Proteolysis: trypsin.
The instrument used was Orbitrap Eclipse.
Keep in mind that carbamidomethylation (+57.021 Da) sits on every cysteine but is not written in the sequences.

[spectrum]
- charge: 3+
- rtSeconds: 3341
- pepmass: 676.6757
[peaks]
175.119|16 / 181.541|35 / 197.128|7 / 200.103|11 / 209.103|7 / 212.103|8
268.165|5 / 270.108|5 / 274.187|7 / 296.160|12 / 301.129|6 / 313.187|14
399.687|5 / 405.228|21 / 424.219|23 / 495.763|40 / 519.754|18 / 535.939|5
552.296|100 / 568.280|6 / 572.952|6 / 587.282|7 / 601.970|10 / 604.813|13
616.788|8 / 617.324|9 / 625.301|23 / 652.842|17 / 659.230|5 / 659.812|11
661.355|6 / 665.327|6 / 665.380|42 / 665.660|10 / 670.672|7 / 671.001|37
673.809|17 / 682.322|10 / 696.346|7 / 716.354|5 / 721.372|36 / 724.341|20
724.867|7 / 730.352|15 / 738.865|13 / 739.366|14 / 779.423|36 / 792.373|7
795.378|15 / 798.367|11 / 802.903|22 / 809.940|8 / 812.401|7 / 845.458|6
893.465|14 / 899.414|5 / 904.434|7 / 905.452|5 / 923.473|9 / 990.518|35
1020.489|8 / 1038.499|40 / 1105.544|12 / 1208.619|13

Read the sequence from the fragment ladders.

The precursor ion at m/z 676.6757 carries charge 3+, so its neutral mass is 2027.005 Da.

The y series goes from the C-terminus, and its starting value is water plus a proton (19.018):
y1 175.119: +156.101 = R
y2 274.187: +99.068 = V
y3 405.228: +131.041 = M
y4 552.296: +147.068 = F
y5 665.380: +113.084 = L/I
y6 779.423: +114.043 = N
y7 893.465: +114.042 = N
y8 990.518: +97.053 = P
y9 1105.544: +115.026 = D
Remainder from the last y ion to MH+: 922.47 = an unassigned stretch

b-ion series, N-terminus onward, starting at 1.007 (a proton):
b ion 296.160: +295.153 = an unassigned stretch
b ion 424.219: +128.059 = Q
b ion 587.282: +163.063 = Y
b ion 724.341: +137.059 = H
b ion 795.378: +71.037 = A
b ion 923.473: +128.095 = K
b ion 1038.499: +115.026 = D

These singly charged ions give only part of the sequence: <gap 295.153>QYHAKDPNNLFMVR. Mass does not tell L from I, so L stands for either.

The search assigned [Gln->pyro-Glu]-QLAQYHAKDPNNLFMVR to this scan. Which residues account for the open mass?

Gap 295.153 -> [Gln->pyro-Glu]-QLA (295.153)
Total: 2027.005 Da calculated, 2027.005 Da from the precursor.

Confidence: firm
Identified fragments: 175.12 y1 | 274.19 y2 | 405.23 y3 | 552.30 y4 | 665.38 y5 | 779.42 y6 | 893.47 y7 | 990.52 y8 | 495.76 y8(2+) | 1105.54 y9 | 617.32 y10(2+) | 652.84 y11(2+) | 721.37 y12(2+) | 802.90 y13(2+) | 601.97 y15(3+) | 296.16 b3 | 424.22 b4 | 587.28 b5 | 724.34 b6 | 795.38 b7 | 923.47 b8 | 1038.50 b9 | 519.75 b9(2+) | 568.28 b10(2+) | 625.30 b11(2+) | 682.32 b12(2+) | 738.87 b13(2+) | 812.40 b14(2+) | 1020.49 b9-H2O | 616.79 b11-NH3(2+) | 673.81 b12-NH3(2+) | 730.35 b13-NH3(2+) | 197.13 a2 | 268.17 a3 | 696.35 a6 | 670.67 precursor-H2O(3+) | 671.00 precursor-NH3(3+) | 200.10 internal AQ | 209.10 internal HA | 212.10 internal PN | 301.13 internal YH | 313.19 internal LAQ | 739.37 b13(2+) 13C